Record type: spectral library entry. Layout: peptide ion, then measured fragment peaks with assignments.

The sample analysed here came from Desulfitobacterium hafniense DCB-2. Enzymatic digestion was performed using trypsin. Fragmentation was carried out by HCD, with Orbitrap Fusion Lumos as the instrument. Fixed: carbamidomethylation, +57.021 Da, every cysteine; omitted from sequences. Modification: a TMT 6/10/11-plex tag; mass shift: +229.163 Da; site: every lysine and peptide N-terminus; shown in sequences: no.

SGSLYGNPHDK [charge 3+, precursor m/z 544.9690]
* 491.308 / 100% = y_2
* 574.346 / 73% = b_4
* 314.688 / 59% = y_3^2
* 376.280 / 57% = y_1
* 136.077 / 51% = imm Y
* 908.476 / 49% = b_7
* 461.261 / 46% = b_3
* 794.433 / 44% = b_6
* 230.172 / 43% = tag ion
* 628.368 / 37% = y_3
* 725.422 / 29% = y_4
* 737.411 / 25% = b_5
* 110.072 / 24% = imm H
* 235.121 / 22% = int(PH)
* 363.215 / 22% = y_4^2
* 880.481 / 17% = a_7
* 207.126 / 14% = int(PH-CO)
* 319.680 / 14%
* 709.416 / 11% = a_5
* 863.455 / 11%
* 433.266 / 11% = a_3
* 166.063 / 10%
* 563.286 / 9% = b_9-NH3^2
* 638.353 / 8%
* 811.459 / 8%
* 374.228 / 7% = b_2
* 253.096 / 7% = int(HD)
* 539.961 / 6% = parent-NH3^3+2i
* 317.206 / 6% = b_1
* 271.121 / 6%
* 556.336 / 6% = b_4-H2O
* 315.112 / 5%
* 443.250 / 5% = b_3-H2O
* 381.215 / 5%
* 230.179 / 5%
* 243.136 / 5%
* 350.149 / 5% = int(PHD)
* 896.489 / 4% = y_6
* 286.143 / 4%
* 539.628 / 4% = parent-NH3^3+i
* 474.246 / 4%
* 539.294 / 4% = parent-NH3^3
* 354.209 / 3% = y_4-H2O^2
* 162.104 / 3%
* 260.199 / 3%
* 403.210 / 3%
* 549.289 / 3%
* 330.274 / 3%
* 335.138 / 3% = int(YGN)
* 188.161 / 3%
* 911.466 / 3%
* 221.094 / 3% = int(YG)
* 481.810 / 3%
* 528.340 / 2%
* 568.295 / 2%
* 766.437 / 2% = a_6
* 473.298 / 2% = y_2-H2O
* 501.293 / 2%
* 172.073 / 2% = int(GN)
* 178.255 / 2%
* 738.889 / 2%
* 527.381 / 2%
* 176.161 / 2%
* 610.358 / 2% = y_3-H2O
Match confidence: confident, 99%

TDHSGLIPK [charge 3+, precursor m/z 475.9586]
* 473.334 / 100% = y_2
* 355.181 / 48% = b_5-H2O^2
* 364.186 / 48% = b_5^2
* 446.250 / 34% = b_2
* 376.280 / 27% = y_1
* 292.159 / 23% = b_3^2
* 326.670 / 20% = b_4-H2O^2
* 335.675 / 19% = b_4^2
* 727.365 / 18% = b_5
* 406.731 / 17%
* 230.172 / 15% = tag ion
* 278.161 / 14%
* 110.072 / 12% = imm H
* 237.170 / 10% = y_2^2
* 583.310 / 10% = b_3
* 812.455 / 10% = a_6
* 840.450 / 8% = b_6
* 397.726 / 7%
* 321.678 / 6%
* 420.729 / 5% = b_6^2
* 349.181 / 5%
* 341.183 / 4%
* 586.419 / 4% = y_3
* 670.343 / 4% = b_4
* 555.315 / 3% = a_3
* 312.672 / 3%
* 472.331 / 3%
* 709.355 / 3% = b_5-H2O
* 346.176 / 3%
* 283.153 / 2% = b_3-H2O^2
* 348.248 / 2%
* 317.664 / 2%
* 315.206 / 2%
* 699.370 / 2% = a_5
* 331.221 / 2% = b_1
* 301.164 / 2%
* 320.670 / 1%
* 258.147 / 1% = int(SGL)
* 269.156 / 1%
* 474.290 / 1%
* 374.264 / 1%
* 794.444 / 1%
* 145.062 / 1% = int(SG)
* 642.348 / 1% = a_4
* 386.264 / 1%
* 330.274 / 1%
* 756.526 / 1% = y_5
* 143.119 / 1%
* 411.723 / 1% = b_6-H2O^2
* 318.216 / 1%
* 230.152 / 1%
* 319.213 / 1%
* 480.319 / 1%
Match confidence: confident, 99%

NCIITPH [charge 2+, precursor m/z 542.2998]
* 504.249 / 100% = b_2
* 617.333 / 98% = b_3
* 156.078 / 93% = y_1
* 235.121 / 72% = y_2-H2O
* 730.418 / 61% = b_4
* 253.132 / 58% = y_2
* 589.338 / 40% = a_3
* 831.466 / 29% = b_5
* 110.072 / 27% = imm H
* 476.254 / 22% = a_2
* 344.217 / 17% = b_1
* 702.423 / 13% = a_4
* 787.439 / 13%
* 813.456 / 12% = b_5-H2O
* 295.173 / 12%
* 230.172 / 12% = tag ion
* 803.471 / 9% = a_5
* 526.324 / 8%
* 413.239 / 8%
* 416.238 / 7%
* 361.243 / 6%
* 207.126 / 5%
* 166.063 / 5%
* 309.171 / 4%
* 252.628 / 4%
* 316.221 / 4% = a_1
* 787.481 / 3%
* 616.349 / 3%
* 572.311 / 3%
* 116.018 / 3%
* 600.307 / 3% = b_3-NH3
* 354.181 / 3% = y_3
* 171.115 / 2% = int(TP-CO)
* 286.660 / 2%
* 310.154 / 2%
* 191.131 / 2%
* 215.141 / 2% = int(IT)
* 116.072 / 2%
* 686.428 / 2%
* 336.170 / 2% = y_3-H2O
* 178.250 / 2%
* 238.630 / 2%
* 246.129 / 2% = int(CI-CO)
* 199.110 / 2% = int(TP)
* 138.068 / 2% = y_1-H2O
* 441.762 / 2%
* 162.104 / 2%
* 729.434 / 2%
* 133.044 / 1% = imm C(cam)
* 498.328 / 1%
* 520.286 / 1%
* 249.668 / 1%
* 274.124 / 1% = int(CI)
* 713.392 / 1% = b_4-NH3
* 197.130 / 1% = int(IT-H2O)
* 503.246 / 1%
* 186.155 / 1%
* 263.665 / 1%
* 173.151 / 1%
Match confidence: confident, 99%

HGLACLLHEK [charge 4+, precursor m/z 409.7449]
* 505.323 / 100% = y_2
* 230.172 / 86% = tag ion
* 110.072 / 85% = imm H
* 170.122 / 79%
* 424.255 / 75% = b_2
* 184.120 / 71% = b_1^2
* 376.280 / 65% = y_1
* 642.384 / 59% = y_3
* 367.233 / 58% = b_1
* 321.695 / 50% = y_3^2
* 255.176 / 39%
* 232.077 / 36% = int(AC)
* 608.378 / 33% = b_4
* 246.129 / 28% = int(CL-CO)
* 537.340 / 26% = b_3
* 133.044 / 24% = imm C(cam)
* 339.238 / 23% = a_1
* 345.162 / 18% = int(LAC)
* 755.468 / 17% = y_4
* 254.152 / 16%
* 198.633 / 15%
* 178.251 / 15%
* 339.204 / 15%
* 143.119 / 14%
* 477.328 / 13%
* 212.631 / 13% = b_2^2
* 677.400 / 13%
* 768.409 / 13% = b_5
* 251.152 / 12% = int(LH)
* 487.313 / 12% = y_2-H2O
* 304.692 / 12% = b_4^2
* 267.111 / 12% = int(HE)
* 269.173 / 10% = b_3^2
* 173.151 / 10%
* 274.124 / 10% = int(CL)
* 370.711 / 10%
* 176.161 / 10%
* 230.179 / 9%
* 232.142 / 9%
* 509.345 / 9% = a_3
* 343.257 / 9%
* 249.100 / 8% = int(HE-H2O)
* 384.709 / 8% = b_5^2
* 215.050 / 8%
* 378.238 / 7% = y_4^2
* 456.342 / 7%
* 199.182 / 7%
* 223.157 / 6% = int(LH-CO)
* 239.116 / 6% = int(HE-CO)
* 550.316 / 6% = y_7^2
* 514.797 / 6% = y_6^2
* 592.357 / 6%
* 303.685 / 5%
* 234.126 / 5%
* 176.167 / 5%
* 881.495 / 5% = b_6
* 868.553 / 5% = y_5
* 166.062 / 5%
* 396.259 / 5% = a_2
* 740.414 / 5% = a_5
* 221.105 / 5%
* 387.210 / 5% = int(CLL)
* 313.206 / 5%
* 204.082 / 5% = int(AC-CO)
Match confidence: confident, 99%

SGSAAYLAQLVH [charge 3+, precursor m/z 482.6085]
* 603.336 / 100% = b_5
* 136.077 / 97% = imm Y
* 532.298 / 74% = b_4
* 156.078 / 67% = y_1
* 313.190 / 36% = int(LAQ)
* 766.400 / 34% = b_6
* 461.260 / 31% = b_3
* 200.105 / 28% = int(AQ)
* 504.303 / 25% = a_4
* 255.148 / 22% = y_2
* 575.340 / 21% = a_5
* 110.072 / 16% = imm H
* 567.330 / 15% = y_5
* 738.405 / 14% = a_6
* 433.265 / 8% = a_3
* 368.233 / 7% = y_3
* 479.266 / 7% = y_4-NH3
* 249.162 / 7% = int(YL-CO)
* 443.250 / 7% = b_3-H2O
* 183.078 / 6%
* 514.287 / 5% = b_4-H2O
* 242.152 / 5% = int(QL)
* 230.172 / 5% = tag ion
* 412.259 / 5% = int(AQLV)
* 237.137 / 4% = y_2-H2O
* 426.275 / 4% = int(LAQL)
* 680.414 / 4% = y_6
* 317.205 / 4% = b_1
* 277.157 / 4% = int(YL)
* 374.227 / 4% = b_2
* 214.157 / 3% = int(QL-CO)
* 157.135 / 3% = int(LA-CO)
* 185.130 / 3% = int(LA)
* 207.115 / 3%
* 178.250 / 3%
* 341.222 / 3% = int(QLV)
* 478.282 / 3% = y_4-H2O
* 101.072 / 3% = imm Q
* 496.292 / 3% = y_4
* 119.050 / 3%
* 524.312 / 2%
* 224.141 / 2%
* 348.195 / 2% = int(AYL)
* 323.211 / 2%
* 525.345 / 2%
* 178.256 / 2%
* 602.333 / 2%
* 486.292 / 2%
* 398.280 / 2%
* 585.325 / 2% = b_5-H2O
* 384.264 / 2%
* 476.255 / 2% = int(YLAQ)
* 197.130 / 2%
* 185.167 / 2%
* 484.924 / 1%
* 377.242 / 1%
* 196.146 / 1%
* 257.648 / 1%
* 637.396 / 1%
* 880.489 / 1%
* 367.238 / 1%
* 502.286 / 1%
* 296.163 / 1%
* 369.202 / 1%
Match confidence: confident, 99%